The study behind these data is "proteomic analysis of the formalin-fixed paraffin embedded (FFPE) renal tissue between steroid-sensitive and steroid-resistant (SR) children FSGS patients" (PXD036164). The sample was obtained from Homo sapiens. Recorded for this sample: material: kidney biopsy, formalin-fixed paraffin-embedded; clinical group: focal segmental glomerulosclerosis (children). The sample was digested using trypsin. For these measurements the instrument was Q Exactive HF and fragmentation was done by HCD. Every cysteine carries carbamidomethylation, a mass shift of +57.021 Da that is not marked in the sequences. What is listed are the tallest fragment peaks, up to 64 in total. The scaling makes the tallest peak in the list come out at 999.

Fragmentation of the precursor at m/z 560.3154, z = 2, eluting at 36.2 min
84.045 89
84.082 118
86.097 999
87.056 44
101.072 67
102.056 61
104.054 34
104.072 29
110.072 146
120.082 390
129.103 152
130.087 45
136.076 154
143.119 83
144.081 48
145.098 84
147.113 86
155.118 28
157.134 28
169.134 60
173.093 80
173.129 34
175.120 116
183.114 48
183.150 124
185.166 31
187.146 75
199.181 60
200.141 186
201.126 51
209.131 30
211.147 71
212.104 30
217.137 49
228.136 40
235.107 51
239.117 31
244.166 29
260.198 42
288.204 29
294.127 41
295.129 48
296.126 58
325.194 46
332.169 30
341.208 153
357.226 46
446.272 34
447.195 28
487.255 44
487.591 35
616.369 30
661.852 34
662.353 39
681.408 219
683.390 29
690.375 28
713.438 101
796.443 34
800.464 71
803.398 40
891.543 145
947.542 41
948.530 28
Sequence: TAFSPSQLLR, almost certain
Mods: none | Monoisotopic mass: 1118.6084 Da | Share of listed intensity explained: 39% | Bonds covered: 5 of 9 | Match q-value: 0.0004 | Order not shown by the fragments: T1-A2, P5-L8
Ions assigned:
  84.045 Q-NH3 immonium
  86.097 L/I immonium
  101.072 Q immonium
  120.082 F immonium
  145.098 a2
  173.093 b2
  175.120 y1
  288.204 y2
  713.438 y6
  800.464 y7
  947.542 y8